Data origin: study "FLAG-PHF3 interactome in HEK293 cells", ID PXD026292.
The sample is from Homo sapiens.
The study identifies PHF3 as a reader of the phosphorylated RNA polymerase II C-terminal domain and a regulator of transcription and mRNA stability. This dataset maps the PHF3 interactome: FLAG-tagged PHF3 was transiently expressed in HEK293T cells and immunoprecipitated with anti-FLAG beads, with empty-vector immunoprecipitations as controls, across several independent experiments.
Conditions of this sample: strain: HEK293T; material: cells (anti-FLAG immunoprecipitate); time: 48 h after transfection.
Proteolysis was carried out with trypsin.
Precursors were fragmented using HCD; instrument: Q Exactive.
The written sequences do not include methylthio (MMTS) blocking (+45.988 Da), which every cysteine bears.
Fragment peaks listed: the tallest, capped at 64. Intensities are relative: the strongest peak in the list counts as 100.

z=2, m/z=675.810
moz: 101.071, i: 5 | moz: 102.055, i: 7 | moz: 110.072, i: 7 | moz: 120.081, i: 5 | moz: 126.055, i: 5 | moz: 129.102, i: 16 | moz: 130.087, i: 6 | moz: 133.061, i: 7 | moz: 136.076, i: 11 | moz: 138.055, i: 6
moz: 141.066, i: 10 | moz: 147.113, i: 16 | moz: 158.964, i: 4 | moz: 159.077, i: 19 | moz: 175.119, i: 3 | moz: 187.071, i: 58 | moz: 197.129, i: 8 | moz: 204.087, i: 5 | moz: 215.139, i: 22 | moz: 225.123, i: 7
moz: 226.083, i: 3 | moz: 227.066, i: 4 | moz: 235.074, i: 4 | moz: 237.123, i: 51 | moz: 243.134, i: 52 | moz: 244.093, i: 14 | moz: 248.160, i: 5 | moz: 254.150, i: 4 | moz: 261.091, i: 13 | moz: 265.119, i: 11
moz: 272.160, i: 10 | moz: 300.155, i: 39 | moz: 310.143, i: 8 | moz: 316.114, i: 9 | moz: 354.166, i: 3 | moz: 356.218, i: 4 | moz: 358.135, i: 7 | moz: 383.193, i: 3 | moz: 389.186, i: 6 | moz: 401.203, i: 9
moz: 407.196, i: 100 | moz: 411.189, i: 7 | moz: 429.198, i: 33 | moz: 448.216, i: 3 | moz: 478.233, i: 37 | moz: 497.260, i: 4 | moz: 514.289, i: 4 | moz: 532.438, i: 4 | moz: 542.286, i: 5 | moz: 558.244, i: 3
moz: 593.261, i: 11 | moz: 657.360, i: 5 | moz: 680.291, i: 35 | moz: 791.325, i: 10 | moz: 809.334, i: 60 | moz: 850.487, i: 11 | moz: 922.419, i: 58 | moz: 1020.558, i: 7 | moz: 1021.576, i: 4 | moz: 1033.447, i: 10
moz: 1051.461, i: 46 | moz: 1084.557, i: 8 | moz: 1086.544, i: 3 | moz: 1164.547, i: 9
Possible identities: {"GEIEIESDAPM[Dioxidation]K": 0.90}
Cleavages seen: 10 of 11
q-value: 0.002
Source protein: PHD finger protein 3 (PHF3, Q92576)
Organism: Homo sapiens
Measured neutral mass: 1349.605 Da
Stretches of unproven order: G1-E2
Identified fragments: Imm-E (102.055); y1-H2O (129.102); y1-NH3 (130.087); y1 (147.113); a2 (159.077); b2 (187.071); int. EI-CO (215.139); int. EI-H2O (225.123); int. EI (243.134); int. PM[Dioxidation] (261.091); a3 (272.160); b3 (300.155); y2 (310.143); int. IEI (356.218); y3-H2O (389.186); a4 (401.203); y3 (407.196); b4-H2O (411.189); b4 (429.198); y4 (478.233); a5 (514.289); b5 (542.286); y5 (593.261); y6 (680.291); y7-H2O (791.325); y7 (809.334); y8 (922.419); y9-H2O (1033.447); y9 (1051.461); y10 (1164.547)